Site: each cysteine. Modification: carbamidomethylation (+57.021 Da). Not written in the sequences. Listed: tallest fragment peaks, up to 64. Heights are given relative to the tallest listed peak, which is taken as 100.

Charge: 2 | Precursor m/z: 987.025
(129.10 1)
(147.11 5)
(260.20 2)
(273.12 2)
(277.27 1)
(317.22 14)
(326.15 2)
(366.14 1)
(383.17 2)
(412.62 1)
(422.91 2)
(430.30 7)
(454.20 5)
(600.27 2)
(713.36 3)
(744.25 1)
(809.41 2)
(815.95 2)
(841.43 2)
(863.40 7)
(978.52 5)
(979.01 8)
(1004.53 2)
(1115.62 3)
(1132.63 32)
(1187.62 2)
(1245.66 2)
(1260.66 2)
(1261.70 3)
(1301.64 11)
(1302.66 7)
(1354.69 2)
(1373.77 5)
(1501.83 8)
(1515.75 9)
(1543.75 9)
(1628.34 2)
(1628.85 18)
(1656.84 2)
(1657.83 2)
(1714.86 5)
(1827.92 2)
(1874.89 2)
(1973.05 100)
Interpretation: AGGSAGAQLQPLLDNQIGLK with a sodium ion in place of a proton (+21.982 Da); the site is not settled
Confidence: fairly high, 90%
Alternative assignments: -
Fragment annotation:
129.10  y1-H2O+
147.11  y1+
260.20  y2+
273.12  b4+
317.22  y3+
326.15  b5-H2O+
383.17  b6-H2O+
430.30  y4+
454.20  b7-H2O+
600.27  b8+
713.36  b9+
809.41  y7+
841.43  b10+
978.52  precursor-NH3++
1115.62  y10-NH3+
1132.63  y10+
1301.64  b14+
1373.77  y12+
1501.83  y13+
1515.75  a16+
1543.75  b16+
1656.84  b17+
1973.05  precursor+

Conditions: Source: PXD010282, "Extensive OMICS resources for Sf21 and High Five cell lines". Species listed for the study: Spodoptera frugiperda and Trichoplusia ni. Recorded for this sample: strain: High Five; material: cells; extract: tryptic peptides, high pH reversed-phase prefractionated; method: MaxQuant Andromeda peak list, HCD FTMS. Enzyme: trypsin. Fragments with a clear isotope pattern were recalculated as singly charged ions.